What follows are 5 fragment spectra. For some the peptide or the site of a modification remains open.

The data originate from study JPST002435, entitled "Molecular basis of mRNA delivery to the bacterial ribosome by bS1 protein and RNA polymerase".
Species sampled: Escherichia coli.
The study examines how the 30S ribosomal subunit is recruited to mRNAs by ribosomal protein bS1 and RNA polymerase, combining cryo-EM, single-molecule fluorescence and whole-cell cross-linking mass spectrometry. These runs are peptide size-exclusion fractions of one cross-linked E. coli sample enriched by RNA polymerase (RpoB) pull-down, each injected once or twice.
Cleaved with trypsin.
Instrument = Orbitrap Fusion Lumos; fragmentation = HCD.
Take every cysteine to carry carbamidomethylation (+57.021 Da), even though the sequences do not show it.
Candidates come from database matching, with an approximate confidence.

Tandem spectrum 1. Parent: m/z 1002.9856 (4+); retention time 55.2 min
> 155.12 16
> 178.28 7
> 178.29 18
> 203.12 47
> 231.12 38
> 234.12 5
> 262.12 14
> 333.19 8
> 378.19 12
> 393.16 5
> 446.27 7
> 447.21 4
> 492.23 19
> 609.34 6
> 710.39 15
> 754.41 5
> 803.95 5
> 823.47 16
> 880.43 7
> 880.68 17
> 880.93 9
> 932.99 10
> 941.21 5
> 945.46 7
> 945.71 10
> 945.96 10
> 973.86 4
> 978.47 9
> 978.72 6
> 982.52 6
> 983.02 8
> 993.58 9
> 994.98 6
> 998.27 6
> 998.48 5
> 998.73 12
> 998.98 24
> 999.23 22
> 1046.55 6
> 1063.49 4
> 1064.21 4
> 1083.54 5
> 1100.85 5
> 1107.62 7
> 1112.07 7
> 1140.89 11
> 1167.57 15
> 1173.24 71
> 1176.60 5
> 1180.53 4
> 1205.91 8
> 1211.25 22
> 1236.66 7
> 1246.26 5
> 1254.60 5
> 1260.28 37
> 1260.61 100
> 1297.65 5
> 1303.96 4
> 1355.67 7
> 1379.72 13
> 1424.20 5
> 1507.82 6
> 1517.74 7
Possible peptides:
#1 VMFNPGDTITSHDGWQMQVEEVKE(me)ENGLLTYIGTR | 0.80
#2 VMFNPGDTITSHDGWQMQVEEVKEE(me)NGLLTYIGTR | 0.05
Annotated peaks (best match): a2 (203.12), b2 (231.12), int. FN-28 (234.12), int. FN (262.12), y3 (333.19), b3 (378.19), int. MFN (393.16), y4 (446.27), b4 (492.23), y5 (609.34), y6 (710.39), y13(2+) (754.41), y14(2+) (803.95), y7 (823.47), y16(2+) (932.99), y33(4+) (945.46), y33(4+)+i (945.71), y33(4+)+2i (945.96), y25(3+) (978.47), y17(2+) (982.52), y17(2+)+i (983.02), y9 (993.58), parent-18(4+) (998.48), parent-17(4+) (998.73), parent-17(4+)+i (998.98), parent-17(4+)+2i (999.23), y18(2+) (1046.55), y28(3+) (1083.54), y10 (1107.62), y19(2+) (1112.07), y30(3+) (1140.89), y31(3+) (1173.24), y32(3+) (1211.25), y11 (1236.66), y33(3+) (1260.28), y33(3+)+i (1260.61), y22(2+) (1297.65), y34(3+) (1303.96), y12 (1379.72), y13 (1507.82), y26(2+) (1517.74)

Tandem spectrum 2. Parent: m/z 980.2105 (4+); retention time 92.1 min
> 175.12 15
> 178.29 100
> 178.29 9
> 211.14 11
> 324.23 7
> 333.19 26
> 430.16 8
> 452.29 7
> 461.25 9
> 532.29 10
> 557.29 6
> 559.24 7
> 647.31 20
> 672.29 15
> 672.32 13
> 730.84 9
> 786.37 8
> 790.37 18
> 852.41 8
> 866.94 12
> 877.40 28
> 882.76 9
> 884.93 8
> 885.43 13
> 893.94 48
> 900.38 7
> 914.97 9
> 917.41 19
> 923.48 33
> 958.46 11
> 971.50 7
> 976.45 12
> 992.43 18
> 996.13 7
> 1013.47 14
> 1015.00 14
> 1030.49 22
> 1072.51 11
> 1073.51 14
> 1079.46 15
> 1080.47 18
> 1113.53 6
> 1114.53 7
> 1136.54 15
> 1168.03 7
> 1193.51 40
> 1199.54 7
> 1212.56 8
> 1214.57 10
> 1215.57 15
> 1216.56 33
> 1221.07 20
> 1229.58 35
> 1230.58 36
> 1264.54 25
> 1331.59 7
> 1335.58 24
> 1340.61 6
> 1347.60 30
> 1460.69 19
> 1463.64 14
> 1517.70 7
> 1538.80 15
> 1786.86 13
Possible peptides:
#1 LSNDELNMLGEMIGEQDIEPLLQAANSDSE(me)DAQSAR | 0.90
Intensity explained: 65%
Annotated peaks: y1 (175.12), int. PL (211.14), int. PLL (324.23), y3 (333.19), int. GEQD (430.16), int. PLLQ (452.29), y4 (461.25), y5 (532.29), b5 (559.24), y6 (647.31), b6 (672.32), b7 (786.37), y7 (790.37), y8 (877.40), y17-18(2+) (884.93), y17-17(2+) (885.43), y17(2+) (893.94), b8-17 (900.38), b8 (917.41), y18(2+) (958.46), y9 (992.43), b9-17 (1013.47), y19(2+) (1015.00), b9 (1030.49), y20(2+) (1072.51), y10 (1079.46), y10+i (1080.47), y21(2+) (1136.54), y11 (1193.51), b11-17 (1199.54), b11 (1216.56), y23-17(2+) (1221.07), y23(2+) (1229.58), y12 (1264.54), y13 (1335.58), b12 (1347.60), b13 (1460.69), y14 (1463.64), b14 (1517.70), y17 (1786.86)

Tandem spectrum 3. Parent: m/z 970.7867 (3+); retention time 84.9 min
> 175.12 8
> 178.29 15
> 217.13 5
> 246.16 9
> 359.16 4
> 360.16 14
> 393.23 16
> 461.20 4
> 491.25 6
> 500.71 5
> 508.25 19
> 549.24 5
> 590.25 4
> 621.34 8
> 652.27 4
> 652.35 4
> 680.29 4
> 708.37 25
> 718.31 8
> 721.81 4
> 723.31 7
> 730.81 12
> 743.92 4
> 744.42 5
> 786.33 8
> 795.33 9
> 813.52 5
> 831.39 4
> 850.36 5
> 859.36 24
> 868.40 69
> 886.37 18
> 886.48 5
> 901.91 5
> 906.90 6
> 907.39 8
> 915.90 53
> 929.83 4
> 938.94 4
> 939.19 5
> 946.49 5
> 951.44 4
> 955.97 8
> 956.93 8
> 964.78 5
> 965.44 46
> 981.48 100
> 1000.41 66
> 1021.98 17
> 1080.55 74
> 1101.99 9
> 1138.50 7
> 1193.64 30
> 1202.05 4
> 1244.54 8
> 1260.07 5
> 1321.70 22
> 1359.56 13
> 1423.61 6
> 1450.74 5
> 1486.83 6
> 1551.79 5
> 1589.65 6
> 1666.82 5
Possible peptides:
#1 AEAQHDAYNPFDTEQLVICSLDFAR | 0.99
Intensity explained: 89%
Annotated peaks: y1 (175.12), y2 (246.16), int. TEQ (359.16), int. PFD (360.16), y3 (393.23), int. PFDT (461.20), y8(2+) (491.25), b9(2+) (500.71), y4 (508.25), b10(2+) (549.24), int. PFDTE (590.25), y5 (621.34), b6 (652.27), y11-18(2+) (652.35), b12(2+) (680.29), y6 (708.37), int. PFDTEQ (718.31), b13-18(2+) (721.81), b7 (723.31), b13(2+) (730.81), b14-18(2+) (786.33), b14(2+) (795.33), b15-18(2+) (850.36), b15(2+) (859.36), y7 (868.40), b8 (886.37), b16-18(2+) (906.90), b16-17(2+) (907.39), b16(2+) (915.90), y16(2+) (955.97), b17-17(2+) (956.93), parent-18(3+) (964.78), b17(2+) (965.44), y8 (981.48), b9 (1000.41), b18(2+) (1021.98), y9 (1080.55), b19(2+) (1101.99), y10 (1193.64), b21(2+) (1202.05), b11 (1244.54), y11 (1321.70), b12 (1359.56), y12 (1450.74), y13 (1551.79), b14 (1589.65), y14 (1666.82)

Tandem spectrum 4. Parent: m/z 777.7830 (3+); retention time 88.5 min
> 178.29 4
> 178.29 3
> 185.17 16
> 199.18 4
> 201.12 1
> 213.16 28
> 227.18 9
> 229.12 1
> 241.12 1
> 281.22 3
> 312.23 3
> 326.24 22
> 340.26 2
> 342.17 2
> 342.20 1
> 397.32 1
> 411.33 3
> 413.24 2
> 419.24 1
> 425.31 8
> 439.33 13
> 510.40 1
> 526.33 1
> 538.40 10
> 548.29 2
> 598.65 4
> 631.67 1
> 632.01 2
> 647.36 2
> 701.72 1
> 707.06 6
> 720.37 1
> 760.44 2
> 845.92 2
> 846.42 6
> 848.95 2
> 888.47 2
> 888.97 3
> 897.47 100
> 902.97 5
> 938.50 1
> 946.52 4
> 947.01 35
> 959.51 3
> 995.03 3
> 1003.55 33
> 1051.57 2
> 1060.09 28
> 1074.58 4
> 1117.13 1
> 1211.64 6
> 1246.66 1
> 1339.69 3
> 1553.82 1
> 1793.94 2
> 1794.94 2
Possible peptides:
#1 VLIIVPE(me)TLQHQWLVEMLR | 0.90
Intensity explained: 86%
Annotated peaks: a2 (185.17), int. LI-28 (199.18), int. VE-28 (201.12), b2 (213.16), int. LI (227.18), int. VE (229.12), int. PE(me) (241.12), b3 (326.24), int. LII (340.26), int. PE(me)T (342.17), int. LVE (342.20), a4 (411.33), y3 (419.24), b4 (439.33), a5 (510.40), b5 (538.40), y4 (548.29), y5 (647.36), y17(3+) (707.06), int. PE(me)TLQH (720.37), y6 (760.44), y13(2+) (848.95), y14-18(2+) (888.47), y14-17(2+) (888.97), y14(2+) (897.47), y15-17(2+) (938.50), y7 (946.52), y15(2+) (947.01), y16(2+) (1003.55), y17(2+) (1060.09), y8 (1074.58), y9 (1211.64), y10 (1339.69), y12 (1553.82), y14 (1793.94), y14+i (1794.94)

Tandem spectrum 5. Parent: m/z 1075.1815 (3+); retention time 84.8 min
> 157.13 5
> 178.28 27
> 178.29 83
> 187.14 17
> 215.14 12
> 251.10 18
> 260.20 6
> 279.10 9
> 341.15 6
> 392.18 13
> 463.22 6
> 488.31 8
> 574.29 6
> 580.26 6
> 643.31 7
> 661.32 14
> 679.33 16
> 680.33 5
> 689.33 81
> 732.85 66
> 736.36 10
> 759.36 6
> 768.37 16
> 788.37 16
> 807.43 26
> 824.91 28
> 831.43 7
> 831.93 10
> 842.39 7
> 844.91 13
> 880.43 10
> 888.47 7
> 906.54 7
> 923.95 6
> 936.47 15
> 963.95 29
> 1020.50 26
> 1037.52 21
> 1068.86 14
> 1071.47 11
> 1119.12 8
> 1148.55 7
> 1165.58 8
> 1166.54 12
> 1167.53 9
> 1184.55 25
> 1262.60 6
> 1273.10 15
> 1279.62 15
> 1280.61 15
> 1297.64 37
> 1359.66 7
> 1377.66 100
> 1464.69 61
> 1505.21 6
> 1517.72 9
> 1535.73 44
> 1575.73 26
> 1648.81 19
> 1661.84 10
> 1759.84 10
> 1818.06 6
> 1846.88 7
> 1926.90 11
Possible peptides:
#1 TIYDSVYNDLIN(deam)YLASPDQTEGFDDLIK | 0.85
#2 something unlisted | 0.15
Intensity explained: 79%
Annotated peaks: y3(2+) (187.14), b2 (215.14), int. YD-28 (251.10), y2 (260.20), int. YD (279.10), int. PDQ (341.15), int. IYD (392.18), int. N(deam)YLA (463.22), y4 (488.31), y10-18(2+) (574.29), b5 (580.26), b6-18 (661.32), b6 (679.33), y12-18(2+) (680.33), y12(2+) (689.33), y13(2+) (732.85), y14-18(2+) (759.36), y14(2+) (768.37), y7 (807.43), y15(2+) (824.91), b7 (842.39), y8 (936.47), y17(2+) (963.95), y18(2+) (1020.50), y9 (1037.52), b9 (1071.47), y10-17 (1148.55), y10 (1165.58), b10-18 (1166.54), b10-17 (1167.53), b10 (1184.55), y11-18 (1262.60), y22(2+) (1273.10), b11-18 (1279.62), y11 (1280.61), b11 (1297.64), y12-18 (1359.66), y12 (1377.66), y13 (1464.69), y26(2+) (1505.21), y14-18 (1517.72), y14 (1535.73), b13 (1575.73), y15 (1648.81), b15 (1759.84), b16 (1846.88), y17 (1926.90)